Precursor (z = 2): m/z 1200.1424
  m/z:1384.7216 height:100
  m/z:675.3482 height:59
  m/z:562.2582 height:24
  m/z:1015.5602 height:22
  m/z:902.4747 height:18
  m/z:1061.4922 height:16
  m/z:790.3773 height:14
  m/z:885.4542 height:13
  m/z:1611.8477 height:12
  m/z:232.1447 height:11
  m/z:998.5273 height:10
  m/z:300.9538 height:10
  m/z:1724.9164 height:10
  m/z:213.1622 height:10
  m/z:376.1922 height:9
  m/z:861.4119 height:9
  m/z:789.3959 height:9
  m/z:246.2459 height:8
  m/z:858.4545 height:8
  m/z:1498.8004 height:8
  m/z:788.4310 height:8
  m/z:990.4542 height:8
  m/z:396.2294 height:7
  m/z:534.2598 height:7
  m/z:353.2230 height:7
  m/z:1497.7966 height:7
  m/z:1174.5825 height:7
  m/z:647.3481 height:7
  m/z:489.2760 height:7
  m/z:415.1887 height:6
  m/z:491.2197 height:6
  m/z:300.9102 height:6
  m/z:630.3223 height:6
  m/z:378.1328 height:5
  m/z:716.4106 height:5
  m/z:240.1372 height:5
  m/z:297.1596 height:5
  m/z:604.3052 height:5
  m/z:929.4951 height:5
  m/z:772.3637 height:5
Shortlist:
- LADDFILNIPIIAEAN(+0.98)GVATDGR | very strong, 98%
PTMs: deamidation on N16; Monoisotopic mass: 2398.2380 Da; Precursor error: +13.4 ppm; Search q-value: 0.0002; Stretches of unproven order: L1-D4, P10-I11, G17-D21, G22-R23
Labelled peaks:
y2	232.1447
internal-DFI	376.1922
internal-DDF	378.1328
b4	415.1887
internal-DFIL	489.2760
internal-DDFI	491.2197
a5	534.2598
b5	562.2582
a6	647.3481
b6	675.3482
y8-H2O	772.3637
b7	788.4310
y8	790.3773
y9	861.4119
b8-NH3	885.4542
b8	902.4747
y10	990.4542
b9-NH3	998.5273
b9	1015.5602
y11	1061.4922
y12	1174.5825
y14	1384.7216
y15	1497.7966
y15 iso1	1498.8004
y16	1611.8477
b16	1724.9164

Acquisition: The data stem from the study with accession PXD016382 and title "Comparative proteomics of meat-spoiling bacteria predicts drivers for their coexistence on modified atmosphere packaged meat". Recorded for this sample: material: bacterial cells; medium: meat simulation medium; time: exponential growth phase. Proteins were digested with trypsin. Fragmentation was carried out by HCD, with Q Exactive HF-X as the instrument.